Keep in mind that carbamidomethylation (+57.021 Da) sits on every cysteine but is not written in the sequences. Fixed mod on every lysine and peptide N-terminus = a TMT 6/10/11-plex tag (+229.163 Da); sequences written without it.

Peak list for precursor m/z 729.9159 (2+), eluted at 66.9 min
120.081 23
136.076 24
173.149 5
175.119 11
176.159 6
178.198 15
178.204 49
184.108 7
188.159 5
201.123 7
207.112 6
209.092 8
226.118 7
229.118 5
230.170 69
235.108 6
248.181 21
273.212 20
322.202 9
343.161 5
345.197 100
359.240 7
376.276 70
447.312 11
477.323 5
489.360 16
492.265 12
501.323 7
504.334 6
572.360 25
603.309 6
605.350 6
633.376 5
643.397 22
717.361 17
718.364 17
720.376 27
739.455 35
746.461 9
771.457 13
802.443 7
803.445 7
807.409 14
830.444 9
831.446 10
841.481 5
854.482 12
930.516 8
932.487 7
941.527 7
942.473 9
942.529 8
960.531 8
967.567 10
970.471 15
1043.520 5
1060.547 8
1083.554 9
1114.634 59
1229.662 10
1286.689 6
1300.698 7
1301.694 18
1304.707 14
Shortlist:
- N[Deamidated]FLDSYIK (prob. 99%)
Calculated monoisotopic mass: 1457.8172 Da; Backbone bonds with an ion: 7 of 7; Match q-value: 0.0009; Protein's organism: Mus musculus; Stretches of unproven order: none
Peak annotations:
120.081: F immonium
136.076: Y immonium
201.123: int LD-CO
229.118: int LD
230.170: whole tag
345.197: b1+
376.276: y1+
489.360: y2+
492.265: b2+
605.350: b3+
720.376: b4+
739.455: y4+
807.409: b5+
854.482: y5+
942.473: a6+
967.567: y6+
970.471: b6+
1083.554: b7+
1114.634: y7+

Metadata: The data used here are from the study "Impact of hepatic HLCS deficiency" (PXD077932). organism=Mus musculus. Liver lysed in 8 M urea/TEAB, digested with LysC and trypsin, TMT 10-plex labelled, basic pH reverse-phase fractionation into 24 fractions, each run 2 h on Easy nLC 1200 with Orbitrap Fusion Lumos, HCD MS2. The protein sample was treated with trypsin for digestion. MS2 spectra: HCD, acquired on Orbitrap Fusion Lumos.